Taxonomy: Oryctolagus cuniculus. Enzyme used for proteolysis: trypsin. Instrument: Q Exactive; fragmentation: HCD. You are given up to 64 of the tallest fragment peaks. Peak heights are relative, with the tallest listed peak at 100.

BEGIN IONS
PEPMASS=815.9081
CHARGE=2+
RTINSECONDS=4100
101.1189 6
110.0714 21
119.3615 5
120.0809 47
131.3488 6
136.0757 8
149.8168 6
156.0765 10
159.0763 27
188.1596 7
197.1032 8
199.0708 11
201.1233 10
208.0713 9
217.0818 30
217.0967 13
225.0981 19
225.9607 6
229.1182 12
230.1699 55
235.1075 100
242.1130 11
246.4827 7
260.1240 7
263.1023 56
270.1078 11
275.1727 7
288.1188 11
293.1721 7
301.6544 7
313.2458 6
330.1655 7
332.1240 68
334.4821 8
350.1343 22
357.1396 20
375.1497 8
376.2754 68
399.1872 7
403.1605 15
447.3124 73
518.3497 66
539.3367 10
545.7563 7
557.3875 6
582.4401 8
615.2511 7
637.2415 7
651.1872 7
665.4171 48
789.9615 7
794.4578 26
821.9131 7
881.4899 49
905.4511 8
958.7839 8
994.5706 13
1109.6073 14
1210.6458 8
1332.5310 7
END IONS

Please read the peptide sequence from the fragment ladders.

The 2+ precursor ion, m/z 815.9081, has neutral mass 1629.802 Da.

y series | from C-terminus | start H2O + H+ (19.018):
y1 376.2754: +357.2576 = K(+229.16)
y2 447.3124: +71.0370 = A
y3 518.3497: +71.0373 = A
y4 665.4171: +147.0674 = F
y5 794.4578: +129.0407 = E
y6 881.4899: +87.0321 = S
y7 994.5706: +113.0807 = L/I
y8 1109.6073: +115.0367 = D
y9 1210.6458: +101.0385 = T
From the last y ion up to MH+: 420.16 = residues not identified by this step

b ions, from the N-terminus, starting at a proton (1.007):
b2 263.1023: +262.0950 = a gap that could be C(+45.99) + L/I, or D + F, or M + M
b3 350.1343: +87.0320 = S
b 637.2415: +287.1072 = a gap that could be T + W

From b 350.1343, y 1210.6458 and the neutral mass: 71.04 = A

From these steps alone: <262.0950>SATDLSEFAAK(tmt). Leu and Ile weigh the same, so both are written L.

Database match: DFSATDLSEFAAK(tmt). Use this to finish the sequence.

- DF: calculated 262.095, observed 262.0950
Calculated mass 1629.809 Da; observed 1629.802 Da.

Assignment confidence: 0.90
Annotated peaks:
a(2)	235.1075
y(2)	447.3124
y(1)	376.2754
b(3)-H2O	332.1240
y(3)	518.3497
b(2)	263.1023
tag ion	230.1699
y(6)	881.4899
y(4)	665.4171
immonium F	120.0809
int. TD	217.0818
int. SA	159.0763
y(5)	794.4578
b(3)	350.1343
b(4)-H2O	403.1605
y(8)	1109.6073
y(7)	994.5706
int. DL	229.1182
int. ATD	288.1188
int. SAT-H2O	242.1130
int. ATD-H2O	270.1078
int. TD-H2O	199.0708
int. LS	201.1233
int. SATD	375.1497
y(9)	1210.6458
b(6)	637.2415
int. TDL	330.1655
int. SAT	260.1240